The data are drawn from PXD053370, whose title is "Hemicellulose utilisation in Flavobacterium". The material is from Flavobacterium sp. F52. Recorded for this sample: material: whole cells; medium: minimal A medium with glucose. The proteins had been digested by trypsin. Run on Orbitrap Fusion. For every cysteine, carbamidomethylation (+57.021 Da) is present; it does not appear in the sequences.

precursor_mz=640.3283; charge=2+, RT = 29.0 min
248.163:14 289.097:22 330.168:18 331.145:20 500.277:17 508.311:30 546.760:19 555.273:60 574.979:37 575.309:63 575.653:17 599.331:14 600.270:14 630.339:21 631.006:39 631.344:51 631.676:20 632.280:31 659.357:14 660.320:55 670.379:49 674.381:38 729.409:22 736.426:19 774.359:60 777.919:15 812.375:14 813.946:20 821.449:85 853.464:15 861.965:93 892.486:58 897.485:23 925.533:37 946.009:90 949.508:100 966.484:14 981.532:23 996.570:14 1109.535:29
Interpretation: GLCGAFNSNVIK
Confidence in the match: very likely
PTMs: only the fixed ones
Elemental formula: C55H90N16O17S
Theoretical neutral mass: 1278.6391 Da
Precursor error: +2.3 ppm
Matched intensity: 31%
Bond coverage: 5 of 11
Source protein: ATP synthase gamma chain (atpG, A0A2N9P8I0)
Fragment assignments: 289.10 (internal-CGA), 331.15 (b_3), 546.76 (y_10-NH3²⁺), 555.27 (y_10²⁺), 674.38 (y_6), 821.45 (y_7), 892.49 (y_8), 949.51 (y_9), 1109.54 (y_10)